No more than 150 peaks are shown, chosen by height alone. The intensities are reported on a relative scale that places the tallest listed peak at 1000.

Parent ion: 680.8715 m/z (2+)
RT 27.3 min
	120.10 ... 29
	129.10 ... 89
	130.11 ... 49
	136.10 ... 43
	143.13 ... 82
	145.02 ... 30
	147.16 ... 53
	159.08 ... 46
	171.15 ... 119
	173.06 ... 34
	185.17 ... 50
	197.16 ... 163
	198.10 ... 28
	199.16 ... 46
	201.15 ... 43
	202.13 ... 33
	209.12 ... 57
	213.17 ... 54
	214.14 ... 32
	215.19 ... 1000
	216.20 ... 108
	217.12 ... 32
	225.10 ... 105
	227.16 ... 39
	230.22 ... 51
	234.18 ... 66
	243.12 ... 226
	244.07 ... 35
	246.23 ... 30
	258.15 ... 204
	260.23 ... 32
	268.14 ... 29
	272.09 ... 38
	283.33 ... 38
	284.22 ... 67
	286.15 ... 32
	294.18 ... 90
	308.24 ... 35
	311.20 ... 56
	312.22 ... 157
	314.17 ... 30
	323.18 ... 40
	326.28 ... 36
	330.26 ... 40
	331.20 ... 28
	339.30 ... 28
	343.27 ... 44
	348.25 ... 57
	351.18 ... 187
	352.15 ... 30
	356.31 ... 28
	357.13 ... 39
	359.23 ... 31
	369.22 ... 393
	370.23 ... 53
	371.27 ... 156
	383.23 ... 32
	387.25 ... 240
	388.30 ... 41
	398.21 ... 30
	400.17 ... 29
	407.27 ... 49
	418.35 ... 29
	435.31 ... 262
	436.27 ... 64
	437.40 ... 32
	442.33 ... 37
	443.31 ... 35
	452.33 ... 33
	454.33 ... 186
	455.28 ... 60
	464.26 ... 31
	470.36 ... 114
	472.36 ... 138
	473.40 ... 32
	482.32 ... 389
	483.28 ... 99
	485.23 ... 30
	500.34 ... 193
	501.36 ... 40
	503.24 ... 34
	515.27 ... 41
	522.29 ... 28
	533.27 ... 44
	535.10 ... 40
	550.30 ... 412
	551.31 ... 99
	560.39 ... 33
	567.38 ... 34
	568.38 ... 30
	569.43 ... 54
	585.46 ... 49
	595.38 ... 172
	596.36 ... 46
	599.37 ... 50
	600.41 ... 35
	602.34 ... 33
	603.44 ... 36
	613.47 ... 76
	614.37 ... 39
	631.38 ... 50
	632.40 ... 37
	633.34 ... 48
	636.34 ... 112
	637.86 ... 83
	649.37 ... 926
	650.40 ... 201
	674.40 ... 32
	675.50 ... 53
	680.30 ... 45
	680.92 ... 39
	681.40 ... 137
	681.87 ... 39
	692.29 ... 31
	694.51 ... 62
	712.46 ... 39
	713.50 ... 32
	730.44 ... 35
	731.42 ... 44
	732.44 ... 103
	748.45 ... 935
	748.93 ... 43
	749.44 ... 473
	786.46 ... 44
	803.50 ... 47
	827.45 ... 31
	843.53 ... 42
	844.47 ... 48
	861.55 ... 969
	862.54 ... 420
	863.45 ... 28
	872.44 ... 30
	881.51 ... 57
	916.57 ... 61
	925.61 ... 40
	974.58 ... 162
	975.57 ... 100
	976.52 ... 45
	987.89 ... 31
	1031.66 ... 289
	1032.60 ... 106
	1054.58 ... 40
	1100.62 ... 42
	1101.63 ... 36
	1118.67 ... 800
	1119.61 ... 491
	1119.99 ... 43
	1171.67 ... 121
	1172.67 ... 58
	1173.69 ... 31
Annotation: y1 (147.16), y2 (234.18), y3 (348.25), y4 (435.31), y5 (550.30), y6 (649.37), y7 (748.45), y8 (861.55), y9 (974.58), y10 (1031.66), y11 (1118.67), b2 (243.12), b4 (387.25), b5 (500.34), b6 (613.47), b7 (712.46), y1-H2O (129.10), y5-NH3 (533.27), y6-H2O (631.38), y7-H2O (730.44), y7-NH3 (731.42), y8-H2O (843.53), y8-NH3 (844.47), y11-H2O (1100.62), b2-H2O (225.10), b3-H2O (312.22), b4-H2O (369.22), b5-H2O (482.32), b6-H2O (595.38), b7-H2O (694.51), a2 (215.19), a4 (359.23), a5 (472.36), b4-H2O isotope (370.23), b4 isotope (388.30), y4 isotope (436.27), b5-H2O isotope (483.28), b5 isotope (501.36), y5 isotope (551.31), b6-H2O isotope (596.36), b6 isotope (614.37), y6 isotope (650.40), y8 isotope (862.54), y9 isotope (975.57), y10 isotope (1032.60), y11 isotope (1119.61)
Best hit: EISGLLVVDSNSK (prob. 99%)
Elemental formula: C58H101N15O22
Theoretical neutral mass: 1359.7246 Da
Precursor error: +2.9 ppm
Matched intensity: 64%
Bonds covered: 11 of 12
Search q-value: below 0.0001
Order taken from the database: E1-I2

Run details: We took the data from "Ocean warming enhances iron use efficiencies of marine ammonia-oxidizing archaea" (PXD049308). The sample is from Nitrosopumilus maritimus SCM1. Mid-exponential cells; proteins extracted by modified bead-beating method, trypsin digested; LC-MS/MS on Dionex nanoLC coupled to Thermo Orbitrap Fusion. Experimental condition: strain: SCM1; material: whole cells; medium: trace metal clean medium with 1 mM ammonia. Proteins were subjected to digestion with trypsin. Measured on Orbitrap Fusion. Fragment tolerance: 0.5 m/z.